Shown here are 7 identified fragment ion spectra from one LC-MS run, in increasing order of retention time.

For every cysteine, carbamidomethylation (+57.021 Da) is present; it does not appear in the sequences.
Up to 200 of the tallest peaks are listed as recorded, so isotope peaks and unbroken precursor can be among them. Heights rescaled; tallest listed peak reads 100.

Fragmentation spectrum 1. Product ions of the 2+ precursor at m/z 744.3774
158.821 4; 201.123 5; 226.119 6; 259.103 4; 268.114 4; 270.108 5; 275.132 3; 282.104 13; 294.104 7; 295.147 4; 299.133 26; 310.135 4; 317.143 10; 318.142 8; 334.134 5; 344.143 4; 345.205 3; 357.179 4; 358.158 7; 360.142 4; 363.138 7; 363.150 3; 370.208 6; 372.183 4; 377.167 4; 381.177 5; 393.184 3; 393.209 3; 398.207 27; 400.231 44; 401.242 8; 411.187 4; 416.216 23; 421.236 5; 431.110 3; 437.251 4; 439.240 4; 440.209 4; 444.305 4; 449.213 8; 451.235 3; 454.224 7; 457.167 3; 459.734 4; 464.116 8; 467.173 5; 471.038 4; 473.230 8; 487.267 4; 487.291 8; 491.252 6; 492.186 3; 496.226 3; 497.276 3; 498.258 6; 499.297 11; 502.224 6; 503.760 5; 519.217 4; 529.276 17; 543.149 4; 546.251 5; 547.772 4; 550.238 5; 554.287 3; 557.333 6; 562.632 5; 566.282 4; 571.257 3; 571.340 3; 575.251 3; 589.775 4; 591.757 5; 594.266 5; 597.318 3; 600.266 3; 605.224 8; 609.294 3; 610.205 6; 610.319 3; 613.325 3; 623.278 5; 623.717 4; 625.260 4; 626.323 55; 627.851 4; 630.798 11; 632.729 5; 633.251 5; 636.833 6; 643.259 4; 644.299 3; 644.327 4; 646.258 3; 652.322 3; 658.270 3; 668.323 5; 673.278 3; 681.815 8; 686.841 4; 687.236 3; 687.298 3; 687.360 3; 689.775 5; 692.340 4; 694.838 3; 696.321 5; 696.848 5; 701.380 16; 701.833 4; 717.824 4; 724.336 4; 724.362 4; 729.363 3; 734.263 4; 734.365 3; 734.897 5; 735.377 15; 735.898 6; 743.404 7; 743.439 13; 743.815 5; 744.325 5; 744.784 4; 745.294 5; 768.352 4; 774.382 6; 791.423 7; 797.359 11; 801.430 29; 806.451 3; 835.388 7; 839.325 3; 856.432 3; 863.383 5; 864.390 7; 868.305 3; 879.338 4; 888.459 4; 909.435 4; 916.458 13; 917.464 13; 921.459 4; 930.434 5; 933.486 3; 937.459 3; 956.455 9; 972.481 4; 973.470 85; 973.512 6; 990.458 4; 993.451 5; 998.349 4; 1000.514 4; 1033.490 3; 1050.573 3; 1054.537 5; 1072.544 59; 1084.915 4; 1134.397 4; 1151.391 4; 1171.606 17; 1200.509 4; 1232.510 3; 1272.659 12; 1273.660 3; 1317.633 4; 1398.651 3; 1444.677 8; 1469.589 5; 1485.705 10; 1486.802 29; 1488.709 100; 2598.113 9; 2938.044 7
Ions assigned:
y3: 400.231
y4: 499.297
y7: 801.430
y8: 916.458
y9: 973.470
y10: 1072.544
y11: 1171.606
y12: 1272.659
y12++: 636.833
b3: 317.143
b4: 416.216
y9-NH3: 956.455
y10-H2O: 1054.537
y13-NH3++: 692.340
b3-H2O: 299.133
b4-H2O: 398.207
b5-H2O: 497.276
b5-NH3: 498.258
b6-H2O: 554.287
precursor-H2O++: 735.377
y8 M+1: 917.464
y12 M+1: 1273.660
Best candidate: SQTVVGDTSNVPQR (very strong, 99%)
Modifications: none
Organism: Schizosaccharomyces pombe
Measured neutral mass: 1486.740 Da

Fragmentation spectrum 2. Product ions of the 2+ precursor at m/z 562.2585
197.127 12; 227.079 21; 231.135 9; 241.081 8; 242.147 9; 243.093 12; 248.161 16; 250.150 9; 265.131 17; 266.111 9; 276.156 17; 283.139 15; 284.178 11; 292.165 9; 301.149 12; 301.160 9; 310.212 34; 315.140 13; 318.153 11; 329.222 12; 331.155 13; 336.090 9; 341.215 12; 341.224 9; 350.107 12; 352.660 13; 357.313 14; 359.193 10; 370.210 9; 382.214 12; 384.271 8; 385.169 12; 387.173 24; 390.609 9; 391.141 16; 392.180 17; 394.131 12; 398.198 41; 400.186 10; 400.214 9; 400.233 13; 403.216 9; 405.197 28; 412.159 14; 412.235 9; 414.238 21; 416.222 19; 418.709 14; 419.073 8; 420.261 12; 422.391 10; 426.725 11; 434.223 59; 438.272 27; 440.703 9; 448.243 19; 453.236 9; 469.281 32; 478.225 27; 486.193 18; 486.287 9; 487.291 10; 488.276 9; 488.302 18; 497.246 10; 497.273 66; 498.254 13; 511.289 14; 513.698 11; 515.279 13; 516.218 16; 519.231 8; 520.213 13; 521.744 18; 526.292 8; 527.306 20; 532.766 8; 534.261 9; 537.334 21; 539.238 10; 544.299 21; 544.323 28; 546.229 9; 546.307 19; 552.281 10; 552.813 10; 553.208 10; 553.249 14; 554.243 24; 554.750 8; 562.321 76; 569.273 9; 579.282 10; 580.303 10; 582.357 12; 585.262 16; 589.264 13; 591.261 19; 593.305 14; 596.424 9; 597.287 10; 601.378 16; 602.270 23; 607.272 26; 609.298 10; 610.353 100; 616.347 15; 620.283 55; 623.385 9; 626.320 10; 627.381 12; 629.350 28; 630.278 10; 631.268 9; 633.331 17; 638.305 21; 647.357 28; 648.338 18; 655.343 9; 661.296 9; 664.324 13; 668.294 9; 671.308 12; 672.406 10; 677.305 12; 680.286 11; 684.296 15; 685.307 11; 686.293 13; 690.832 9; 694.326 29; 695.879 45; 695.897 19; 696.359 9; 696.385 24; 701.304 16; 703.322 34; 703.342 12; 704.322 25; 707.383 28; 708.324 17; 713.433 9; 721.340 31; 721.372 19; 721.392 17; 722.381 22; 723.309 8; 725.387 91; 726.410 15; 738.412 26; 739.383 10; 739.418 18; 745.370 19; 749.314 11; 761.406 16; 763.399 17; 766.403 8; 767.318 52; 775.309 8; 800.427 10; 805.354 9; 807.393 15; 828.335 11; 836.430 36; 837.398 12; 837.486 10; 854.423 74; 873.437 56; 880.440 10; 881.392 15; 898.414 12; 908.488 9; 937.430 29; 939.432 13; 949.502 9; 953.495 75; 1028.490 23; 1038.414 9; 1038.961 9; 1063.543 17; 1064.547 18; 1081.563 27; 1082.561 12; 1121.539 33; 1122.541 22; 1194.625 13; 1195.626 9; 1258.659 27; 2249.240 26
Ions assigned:
y2: 276.156
y3: 405.197
y5: 620.283
y6: 767.318
y7++: 440.703
y8: 937.430
b5: 591.261
y5-H2O: 602.270
y6-CH4SO: 703.322
y6-H2O: 749.314
b6-H2O: 701.304
precursor-H2O++: 553.249
y6-CH4SO M+1: 704.322
Best candidate: WGIM(ox)SQEEK (strong, 90%)
Modifications: oxidation on M4
Organism: Schizosaccharomyces pombe
Measured neutral mass: 1122.502 Da

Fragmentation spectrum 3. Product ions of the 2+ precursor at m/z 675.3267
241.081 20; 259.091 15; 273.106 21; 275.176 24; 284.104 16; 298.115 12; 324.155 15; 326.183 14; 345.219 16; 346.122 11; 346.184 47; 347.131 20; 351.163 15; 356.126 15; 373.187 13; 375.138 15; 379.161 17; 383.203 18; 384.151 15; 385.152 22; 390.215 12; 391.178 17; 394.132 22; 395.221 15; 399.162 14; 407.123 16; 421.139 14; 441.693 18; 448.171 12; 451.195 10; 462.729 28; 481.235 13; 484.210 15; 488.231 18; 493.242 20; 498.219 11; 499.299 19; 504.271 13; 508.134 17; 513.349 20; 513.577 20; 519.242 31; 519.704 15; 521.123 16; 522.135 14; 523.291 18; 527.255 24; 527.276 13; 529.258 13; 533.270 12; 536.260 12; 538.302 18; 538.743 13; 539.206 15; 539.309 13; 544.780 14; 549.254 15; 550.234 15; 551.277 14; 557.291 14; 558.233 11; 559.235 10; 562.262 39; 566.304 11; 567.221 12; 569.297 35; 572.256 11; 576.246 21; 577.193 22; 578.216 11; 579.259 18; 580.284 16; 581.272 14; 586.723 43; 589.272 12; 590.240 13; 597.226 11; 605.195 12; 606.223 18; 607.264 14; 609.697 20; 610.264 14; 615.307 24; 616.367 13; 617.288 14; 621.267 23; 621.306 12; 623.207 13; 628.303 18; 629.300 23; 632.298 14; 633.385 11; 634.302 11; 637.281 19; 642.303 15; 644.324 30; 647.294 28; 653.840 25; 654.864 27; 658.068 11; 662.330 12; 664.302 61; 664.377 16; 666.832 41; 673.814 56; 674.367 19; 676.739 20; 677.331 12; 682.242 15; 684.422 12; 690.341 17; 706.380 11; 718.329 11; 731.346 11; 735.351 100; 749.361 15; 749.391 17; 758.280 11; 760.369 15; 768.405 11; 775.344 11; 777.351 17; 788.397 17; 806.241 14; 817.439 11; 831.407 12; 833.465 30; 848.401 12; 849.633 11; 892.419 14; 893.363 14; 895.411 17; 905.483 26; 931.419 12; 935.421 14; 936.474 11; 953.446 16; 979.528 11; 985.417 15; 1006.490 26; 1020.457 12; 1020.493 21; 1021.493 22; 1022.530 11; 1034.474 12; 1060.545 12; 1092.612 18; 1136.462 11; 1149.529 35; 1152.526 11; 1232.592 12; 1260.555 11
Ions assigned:
y3: 346.184
y4: 493.242
y5: 621.306
y6: 735.351
y9: 1020.493
y10: 1149.529
b6: 615.307
y6-NH3: 718.329
y7-NH3: 831.407
y11-NH3++: 617.288
b5-H2O: 484.210
y9 M+1: 1021.493
Best candidate: VTEDGINQFGNR (strong, 90%)
Modifications: none
Organism: Schizosaccharomyces pombe
Measured neutral mass: 1348.639 Da

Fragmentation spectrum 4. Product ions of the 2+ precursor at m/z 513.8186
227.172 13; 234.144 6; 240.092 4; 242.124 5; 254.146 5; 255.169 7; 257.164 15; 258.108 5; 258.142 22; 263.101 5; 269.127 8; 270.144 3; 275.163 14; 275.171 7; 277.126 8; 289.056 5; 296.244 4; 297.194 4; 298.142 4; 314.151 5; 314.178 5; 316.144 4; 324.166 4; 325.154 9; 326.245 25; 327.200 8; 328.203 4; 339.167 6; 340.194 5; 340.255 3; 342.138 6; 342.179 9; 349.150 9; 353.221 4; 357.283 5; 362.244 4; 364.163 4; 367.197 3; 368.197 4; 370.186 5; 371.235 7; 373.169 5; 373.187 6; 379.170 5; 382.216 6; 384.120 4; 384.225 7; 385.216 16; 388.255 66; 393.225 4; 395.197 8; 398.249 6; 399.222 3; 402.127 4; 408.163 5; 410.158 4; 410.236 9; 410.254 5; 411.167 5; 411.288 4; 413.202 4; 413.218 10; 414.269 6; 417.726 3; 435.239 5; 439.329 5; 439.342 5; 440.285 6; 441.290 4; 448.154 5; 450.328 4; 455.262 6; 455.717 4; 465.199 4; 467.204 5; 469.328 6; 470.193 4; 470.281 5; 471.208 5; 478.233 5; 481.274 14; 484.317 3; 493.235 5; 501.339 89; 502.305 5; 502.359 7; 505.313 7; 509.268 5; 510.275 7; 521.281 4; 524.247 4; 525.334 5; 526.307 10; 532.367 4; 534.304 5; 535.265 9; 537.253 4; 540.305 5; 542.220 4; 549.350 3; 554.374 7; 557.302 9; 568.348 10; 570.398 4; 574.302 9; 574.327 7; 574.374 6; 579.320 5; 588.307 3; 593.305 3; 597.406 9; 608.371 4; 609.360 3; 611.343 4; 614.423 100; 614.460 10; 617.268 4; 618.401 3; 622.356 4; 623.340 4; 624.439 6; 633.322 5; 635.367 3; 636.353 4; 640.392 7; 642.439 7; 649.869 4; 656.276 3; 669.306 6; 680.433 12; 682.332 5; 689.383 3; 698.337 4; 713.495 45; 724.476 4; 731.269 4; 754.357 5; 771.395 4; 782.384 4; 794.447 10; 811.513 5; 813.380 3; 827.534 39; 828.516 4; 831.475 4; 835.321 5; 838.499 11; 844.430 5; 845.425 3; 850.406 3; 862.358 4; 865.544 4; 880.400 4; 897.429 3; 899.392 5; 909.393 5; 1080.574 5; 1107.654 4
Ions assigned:
y2: 275.171
y3: 388.255
y4: 501.339
y5: 614.423
y6: 713.495
y7: 827.534
y7++: 414.269
b4: 314.151
b5: 413.218
y2-NH3: 258.142
y3-NH3: 371.235
y4-NH3: 484.317
y5-NH3: 597.406
b5-H2O: 395.197
b6-NH3: 509.268
b7-NH3: 622.356
precursor-NH3++: 505.313
VIL internal: 326.245
NVI internal: 327.200
GANV internal: 342.179
VILI internal: 439.329
NVIL internal: 440.285
Best candidate: AGANVILIQK (very strong, 99%)
Modifications: none
Organism: Schizosaccharomyces pombe
Measured neutral mass: 1025.623 Da

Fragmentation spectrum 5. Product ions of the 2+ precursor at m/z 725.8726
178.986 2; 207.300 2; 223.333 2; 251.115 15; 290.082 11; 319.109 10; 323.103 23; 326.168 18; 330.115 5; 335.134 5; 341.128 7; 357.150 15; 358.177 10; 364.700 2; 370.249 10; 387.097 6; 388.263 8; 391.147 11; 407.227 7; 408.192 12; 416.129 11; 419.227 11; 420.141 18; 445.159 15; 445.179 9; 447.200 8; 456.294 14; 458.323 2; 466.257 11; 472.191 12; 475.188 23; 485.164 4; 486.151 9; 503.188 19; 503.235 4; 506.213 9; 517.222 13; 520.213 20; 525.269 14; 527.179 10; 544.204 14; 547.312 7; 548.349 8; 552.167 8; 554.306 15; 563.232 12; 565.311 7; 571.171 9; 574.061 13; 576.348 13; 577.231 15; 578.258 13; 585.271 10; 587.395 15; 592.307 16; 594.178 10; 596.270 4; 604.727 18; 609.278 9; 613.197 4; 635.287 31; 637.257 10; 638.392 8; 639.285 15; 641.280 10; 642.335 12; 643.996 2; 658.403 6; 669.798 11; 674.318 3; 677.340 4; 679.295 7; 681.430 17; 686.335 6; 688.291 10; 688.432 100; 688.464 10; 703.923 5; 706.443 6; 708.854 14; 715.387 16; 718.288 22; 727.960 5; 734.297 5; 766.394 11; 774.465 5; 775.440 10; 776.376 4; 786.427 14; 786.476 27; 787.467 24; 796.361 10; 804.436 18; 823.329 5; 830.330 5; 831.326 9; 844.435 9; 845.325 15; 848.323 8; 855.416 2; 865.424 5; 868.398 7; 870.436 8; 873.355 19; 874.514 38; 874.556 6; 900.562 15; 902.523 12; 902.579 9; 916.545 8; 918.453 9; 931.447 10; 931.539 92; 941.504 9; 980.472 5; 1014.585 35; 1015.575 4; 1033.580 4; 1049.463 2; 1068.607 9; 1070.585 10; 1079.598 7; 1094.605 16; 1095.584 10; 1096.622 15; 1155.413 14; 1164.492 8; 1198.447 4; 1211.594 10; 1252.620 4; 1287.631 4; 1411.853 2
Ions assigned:
y5: 587.395
y6: 688.432
y7: 874.514
y8: 931.539
y9: 1094.605
b4: 357.150
b5: 520.213
b6: 577.231
y3-NH3: 370.249
b5-NH3: 503.188
NYG internal: 335.134
Best candidate: GANNYGWTSILVR (strong, 90%)
Modifications: none
Organism: Schizosaccharomyces pombe
Measured neutral mass: 1449.731 Da

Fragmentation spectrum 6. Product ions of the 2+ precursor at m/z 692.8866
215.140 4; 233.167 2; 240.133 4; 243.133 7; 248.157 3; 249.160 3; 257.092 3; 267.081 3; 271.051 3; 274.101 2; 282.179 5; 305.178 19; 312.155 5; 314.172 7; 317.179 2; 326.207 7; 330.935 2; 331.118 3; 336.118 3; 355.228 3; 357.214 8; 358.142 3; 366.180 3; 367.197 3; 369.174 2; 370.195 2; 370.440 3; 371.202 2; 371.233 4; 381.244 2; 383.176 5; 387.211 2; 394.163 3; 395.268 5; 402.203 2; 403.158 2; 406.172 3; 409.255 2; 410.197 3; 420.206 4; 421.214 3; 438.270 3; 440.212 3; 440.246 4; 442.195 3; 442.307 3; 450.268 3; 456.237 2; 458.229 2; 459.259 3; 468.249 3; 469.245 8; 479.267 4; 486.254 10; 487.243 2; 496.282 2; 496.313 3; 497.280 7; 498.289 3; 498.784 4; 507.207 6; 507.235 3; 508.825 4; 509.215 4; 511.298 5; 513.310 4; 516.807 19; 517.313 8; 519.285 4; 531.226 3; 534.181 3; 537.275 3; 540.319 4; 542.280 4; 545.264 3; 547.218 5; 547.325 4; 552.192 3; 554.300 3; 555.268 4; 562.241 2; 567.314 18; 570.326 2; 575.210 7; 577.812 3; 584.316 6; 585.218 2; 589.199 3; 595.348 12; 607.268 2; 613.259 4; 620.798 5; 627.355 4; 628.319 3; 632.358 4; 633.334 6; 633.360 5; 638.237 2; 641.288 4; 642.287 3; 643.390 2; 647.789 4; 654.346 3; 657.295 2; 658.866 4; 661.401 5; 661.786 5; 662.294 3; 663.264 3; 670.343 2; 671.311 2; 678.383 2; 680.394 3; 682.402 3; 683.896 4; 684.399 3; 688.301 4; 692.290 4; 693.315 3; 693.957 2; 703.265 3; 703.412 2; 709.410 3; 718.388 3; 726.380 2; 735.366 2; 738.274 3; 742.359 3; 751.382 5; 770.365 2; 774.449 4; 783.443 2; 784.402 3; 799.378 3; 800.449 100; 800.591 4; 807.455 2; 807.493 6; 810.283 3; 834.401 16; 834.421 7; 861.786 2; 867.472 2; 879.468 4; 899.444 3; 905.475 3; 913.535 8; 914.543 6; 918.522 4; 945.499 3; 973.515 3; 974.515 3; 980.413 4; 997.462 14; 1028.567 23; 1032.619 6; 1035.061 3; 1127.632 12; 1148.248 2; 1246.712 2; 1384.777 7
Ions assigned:
y3: 305.178
y4: 420.206
y5: 519.285
y6: 632.358
y8: 800.449
y9: 913.535
y10: 1028.567
y11: 1127.632
b4: 357.214
y4-H2O: 402.203
b3-H2O: 240.133
b6-H2O: 567.314
DAS internal: 274.101
IPA internal: 282.179
VVD internal: 314.172
IPAL internal: 395.268
y9 M+1: 914.543
Best candidate: GTVVDIPALVDASK (very strong, 99%)
Modifications: none
Organism: Schizosaccharomyces pombe
Measured neutral mass: 1383.759 Da

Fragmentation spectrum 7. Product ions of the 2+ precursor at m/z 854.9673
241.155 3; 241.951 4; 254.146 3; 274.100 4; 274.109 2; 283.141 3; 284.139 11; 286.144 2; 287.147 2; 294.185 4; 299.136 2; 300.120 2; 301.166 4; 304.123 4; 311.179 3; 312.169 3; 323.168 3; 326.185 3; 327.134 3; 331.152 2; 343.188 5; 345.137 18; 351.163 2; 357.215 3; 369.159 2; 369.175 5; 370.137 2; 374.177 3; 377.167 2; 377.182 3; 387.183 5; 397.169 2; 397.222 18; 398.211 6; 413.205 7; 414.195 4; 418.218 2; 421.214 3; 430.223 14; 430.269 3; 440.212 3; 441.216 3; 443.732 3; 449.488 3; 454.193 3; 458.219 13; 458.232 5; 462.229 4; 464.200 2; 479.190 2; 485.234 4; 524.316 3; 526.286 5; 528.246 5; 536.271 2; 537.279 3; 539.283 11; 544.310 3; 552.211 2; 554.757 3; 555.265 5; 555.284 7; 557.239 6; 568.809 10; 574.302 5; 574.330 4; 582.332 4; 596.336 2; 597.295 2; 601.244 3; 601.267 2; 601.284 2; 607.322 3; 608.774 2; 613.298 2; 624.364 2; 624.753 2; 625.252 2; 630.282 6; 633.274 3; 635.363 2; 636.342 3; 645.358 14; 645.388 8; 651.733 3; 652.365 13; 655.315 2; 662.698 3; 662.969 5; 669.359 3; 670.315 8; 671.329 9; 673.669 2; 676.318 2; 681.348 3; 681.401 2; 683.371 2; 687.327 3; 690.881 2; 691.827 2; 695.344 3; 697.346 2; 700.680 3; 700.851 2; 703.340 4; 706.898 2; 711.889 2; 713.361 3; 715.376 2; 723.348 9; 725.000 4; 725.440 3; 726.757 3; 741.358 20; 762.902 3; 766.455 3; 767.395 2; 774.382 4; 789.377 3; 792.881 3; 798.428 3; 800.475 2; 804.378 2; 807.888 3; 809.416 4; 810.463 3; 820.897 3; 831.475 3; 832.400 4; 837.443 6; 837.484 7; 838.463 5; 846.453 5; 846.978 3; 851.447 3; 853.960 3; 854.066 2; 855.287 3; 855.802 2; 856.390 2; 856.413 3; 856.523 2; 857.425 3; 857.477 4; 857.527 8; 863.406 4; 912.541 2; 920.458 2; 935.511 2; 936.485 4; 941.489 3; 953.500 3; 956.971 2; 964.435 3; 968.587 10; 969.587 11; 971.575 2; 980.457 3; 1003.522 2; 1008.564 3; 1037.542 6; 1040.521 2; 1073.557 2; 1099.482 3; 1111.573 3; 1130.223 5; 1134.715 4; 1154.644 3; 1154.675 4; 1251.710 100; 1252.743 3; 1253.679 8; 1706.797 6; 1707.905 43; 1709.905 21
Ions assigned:
y5: 574.330
y6: 645.358
y9: 968.587
y10: 1154.675
y11: 1251.710
y12++: 690.881
y14++: 762.902
y15++: 798.428
b5: 458.219
b6: 555.284
b7: 741.358
y8-H2O: 837.484
y8-NH3: 838.463
b4-H2O: 311.179
b5-H2O: 440.212
b6-H2O: 537.279
b7-H2O: 723.348
a7: 713.361
precursor-NH3++: 846.453
PIAQE internal: 539.283
y9 M+1: 969.587
Best candidate: IASGEPWLPIAQEIGK (strong, 90%)
Modifications: none
Organism: Schizosaccharomyces pombe
Measured neutral mass: 1707.920 Da

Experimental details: The sample was sourced from Schizosaccharomyces pombe 927. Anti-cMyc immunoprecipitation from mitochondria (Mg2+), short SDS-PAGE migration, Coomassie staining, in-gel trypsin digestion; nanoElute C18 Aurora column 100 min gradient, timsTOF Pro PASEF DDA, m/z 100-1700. Conditions of this sample: material: mitochondria; extract: anti-cMyc immunoprecipitate. Protein digestion was performed with trypsin. Measured on timsTOF Pro.